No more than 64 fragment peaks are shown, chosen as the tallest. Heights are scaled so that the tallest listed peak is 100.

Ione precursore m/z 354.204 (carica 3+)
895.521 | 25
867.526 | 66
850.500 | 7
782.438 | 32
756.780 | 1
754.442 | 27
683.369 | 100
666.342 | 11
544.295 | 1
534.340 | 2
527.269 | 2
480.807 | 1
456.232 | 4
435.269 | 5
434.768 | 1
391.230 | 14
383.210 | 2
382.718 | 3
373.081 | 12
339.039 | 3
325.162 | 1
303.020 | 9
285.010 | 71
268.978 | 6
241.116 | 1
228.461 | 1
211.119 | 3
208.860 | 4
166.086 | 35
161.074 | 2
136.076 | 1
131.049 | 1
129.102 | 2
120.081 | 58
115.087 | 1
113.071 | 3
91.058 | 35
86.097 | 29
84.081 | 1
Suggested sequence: ARNNARVIF (very high)
Chemical formula: C46H77N17O12
Calculated mass: 1059.5938 Da
Share of listed intensity explained: 68%
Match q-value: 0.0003
Protein: Dolichyl-diphosphooligosaccharide--protein glycosyltransferase 48 kDa subunit (DDOST, P39656)
Order not fixed by the main ion series: A1-N4
Interpreted peaks: b(6) at 683.37, a(8) at 867.53, Imm-F at 120.08, y(1) at 166.09, b(7) at 782.44, Imm-L/I at 86.10, a(7) at 754.44, b(8) at 895.52, b(6)-NH3 at 666.34, b(4) at 456.23, b(7)-H2O 2+ at 382.72, b(2)-NH3 at 211.12, y(4) at 534.34, b(5) at 527.27, b(7)-NH3 2+ at 383.21, b(3)-NH3 at 325.16

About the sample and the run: The sample was sourced from Homo sapiens. The sample: material: lung tumor tissue; clinical group: non-small cell lung carcinoma; extract: MHC class I immunoprecipitation (W6/32), eluted peptides. The peptides went into the measurement without being digested by a protease. The instrument used was orbitrap.